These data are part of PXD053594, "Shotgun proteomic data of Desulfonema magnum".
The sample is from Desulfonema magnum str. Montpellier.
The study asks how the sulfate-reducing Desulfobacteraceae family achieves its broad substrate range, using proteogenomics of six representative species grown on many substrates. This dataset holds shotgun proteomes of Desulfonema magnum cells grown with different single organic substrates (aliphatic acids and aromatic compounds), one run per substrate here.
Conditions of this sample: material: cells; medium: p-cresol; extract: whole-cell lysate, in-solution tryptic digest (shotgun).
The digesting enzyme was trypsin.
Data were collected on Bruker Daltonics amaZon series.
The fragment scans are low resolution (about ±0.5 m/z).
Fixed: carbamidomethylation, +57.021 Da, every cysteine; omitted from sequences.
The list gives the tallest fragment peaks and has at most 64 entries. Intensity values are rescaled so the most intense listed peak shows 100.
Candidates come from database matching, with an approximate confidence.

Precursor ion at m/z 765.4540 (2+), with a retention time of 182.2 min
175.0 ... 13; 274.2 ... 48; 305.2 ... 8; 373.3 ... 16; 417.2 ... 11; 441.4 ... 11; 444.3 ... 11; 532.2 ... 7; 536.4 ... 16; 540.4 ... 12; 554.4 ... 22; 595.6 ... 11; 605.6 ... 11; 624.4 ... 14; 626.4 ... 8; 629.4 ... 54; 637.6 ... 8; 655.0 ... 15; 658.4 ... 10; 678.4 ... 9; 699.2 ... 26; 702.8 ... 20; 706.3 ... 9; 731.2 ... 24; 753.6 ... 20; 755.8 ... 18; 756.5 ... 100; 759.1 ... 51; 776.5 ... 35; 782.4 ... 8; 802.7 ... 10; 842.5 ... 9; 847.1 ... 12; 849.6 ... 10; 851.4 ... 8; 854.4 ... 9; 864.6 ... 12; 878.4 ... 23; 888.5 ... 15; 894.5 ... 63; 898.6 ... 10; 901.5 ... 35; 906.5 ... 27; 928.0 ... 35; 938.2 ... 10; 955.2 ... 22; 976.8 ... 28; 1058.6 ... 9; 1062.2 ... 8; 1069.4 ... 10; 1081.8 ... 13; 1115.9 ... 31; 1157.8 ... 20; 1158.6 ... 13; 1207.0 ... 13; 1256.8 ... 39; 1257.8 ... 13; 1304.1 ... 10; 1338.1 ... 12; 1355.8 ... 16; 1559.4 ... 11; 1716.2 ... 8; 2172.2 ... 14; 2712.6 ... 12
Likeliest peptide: IVDLLAEFANAVVR, probability 0.99
Chemical formula: C70H116N18O20
Error: +21.0 ppm
Explained intensity: 41%
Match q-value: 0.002
Organism: Desulfonema magnum
Measured neutral mass: 1528.893 Da
Ion assignments: 756.5: parent-18^2, 629.4: y_6, 274.2: y_2, 1256.8: b_12, 901.5: b_8, 776.5: y_7, 554.4: b_5, 1157.8: b_11, 1355.8: b_13, 373.3: y_3, 536.4: b_5-18, 888.5: y_8-17, 1158.6: b_11+i, 1257.8: b_12+i, 175.0: y_1, 540.4: y_5-18, 444.3: y_4, 441.4: b_4, 1058.6: a_10